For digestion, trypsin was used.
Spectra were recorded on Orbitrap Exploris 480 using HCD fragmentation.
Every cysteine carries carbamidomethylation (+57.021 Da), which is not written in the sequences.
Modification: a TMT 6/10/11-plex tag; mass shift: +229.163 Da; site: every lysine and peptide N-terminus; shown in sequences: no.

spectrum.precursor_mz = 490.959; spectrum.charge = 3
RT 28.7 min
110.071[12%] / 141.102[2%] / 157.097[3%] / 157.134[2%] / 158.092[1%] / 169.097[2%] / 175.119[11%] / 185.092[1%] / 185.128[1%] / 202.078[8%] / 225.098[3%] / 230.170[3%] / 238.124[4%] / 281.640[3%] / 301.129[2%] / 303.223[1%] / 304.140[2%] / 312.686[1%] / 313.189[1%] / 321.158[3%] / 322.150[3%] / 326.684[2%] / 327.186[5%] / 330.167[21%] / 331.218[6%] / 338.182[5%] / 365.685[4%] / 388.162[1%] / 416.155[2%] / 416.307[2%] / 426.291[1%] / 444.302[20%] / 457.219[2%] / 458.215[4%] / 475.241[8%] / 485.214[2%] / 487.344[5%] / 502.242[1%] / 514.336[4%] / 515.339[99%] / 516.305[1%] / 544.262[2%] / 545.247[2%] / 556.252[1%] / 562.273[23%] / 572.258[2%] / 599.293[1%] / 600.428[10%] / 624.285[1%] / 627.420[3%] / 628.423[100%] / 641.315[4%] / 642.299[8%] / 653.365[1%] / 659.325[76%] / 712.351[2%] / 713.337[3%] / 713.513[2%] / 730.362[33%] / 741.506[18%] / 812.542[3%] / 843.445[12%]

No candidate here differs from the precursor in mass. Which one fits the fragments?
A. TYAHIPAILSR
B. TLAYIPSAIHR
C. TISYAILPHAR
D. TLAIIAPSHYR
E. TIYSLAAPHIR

Option D.

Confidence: 0.99
Peaks accounted for:
- 175.119: y1
- 338.182: y2
- 475.241: y3
- 238.124: y3 2+
- 562.273: y4
- 281.640: y4 2+
- 659.325: y5
- 330.167: y5 2+
- 730.362: y6
- 365.685: y6 2+
- 843.445: y7
- 331.218: b1
- 444.302: b2
- 515.339: b3
- 628.423: b4
- 741.506: b5
- 812.542: b6
- 158.092: y1-NH3
- 321.158: y2-NH3
- 458.215: y3-NH3
- 544.262: y4-H2O
- 545.247: y4-NH3
- 641.315: y5-H2O
- 642.299: y5-NH3
- 712.351: y6-H2O
- 713.337: y6-NH3
- 426.291: b2-H2O
- 303.223: a1
- 416.307: a2
- 487.344: a3
- 600.428: a4
- 713.513: a5
- 141.102: internal AP-CO
- 157.097: internal PS-CO
- 157.134: internal LA-CO
- 169.097: internal AP
- 185.092: internal PS
- 185.128: internal LA
- 225.098: internal SH
- 301.129: internal HY
- 304.140: internal PSH-H2O
- 322.150: internal PSH
- 388.162: internal SHY
- 485.214: internal PSHY
- 110.071: immonium H
- 230.170: tag ion